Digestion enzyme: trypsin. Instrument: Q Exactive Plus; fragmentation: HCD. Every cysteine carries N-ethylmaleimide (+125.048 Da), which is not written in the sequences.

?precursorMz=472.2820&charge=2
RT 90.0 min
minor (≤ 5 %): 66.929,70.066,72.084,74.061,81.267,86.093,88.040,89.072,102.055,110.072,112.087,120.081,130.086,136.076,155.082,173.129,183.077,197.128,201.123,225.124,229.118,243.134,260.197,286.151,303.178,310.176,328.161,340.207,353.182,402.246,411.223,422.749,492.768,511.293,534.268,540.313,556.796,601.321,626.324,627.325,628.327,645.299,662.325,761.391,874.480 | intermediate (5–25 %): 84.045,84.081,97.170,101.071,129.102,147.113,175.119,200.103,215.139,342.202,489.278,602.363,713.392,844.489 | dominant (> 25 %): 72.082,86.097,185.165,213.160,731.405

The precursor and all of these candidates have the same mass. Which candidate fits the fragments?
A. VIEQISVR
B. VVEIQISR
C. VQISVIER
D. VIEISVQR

D = VIEISVQR.

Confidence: 99%
Peaks accounted for: 72.08 V immonium, 84.05 E-H2O immonium, 86.10 L/I immonium, 101.07 Q immonium, 102.06 E immonium, 112.09 R-NH3 immonium, 173.13 internal IS-CO, 175.12 y1, 185.17 a2, 201.12 internal IS, 213.16 b2, 215.14 internal IE-CO, 225.12 internal IE-H2O, 243.13 internal IE, 286.15 y2-NH3, 303.18 y2, 342.20 b3, 402.25 y3, 422.75 y7^2+, 489.28 y4, 602.36 y5, 713.39 y6-H2O, 731.41 y6, 844.49 y7
Likely also present: VIAQQLVQSHYK (3+), giving 147.11 y1, 310.18 y2, 534.27 y4, 540.31 b5, 662.33 y5, 761.39 y6, 874.48 y7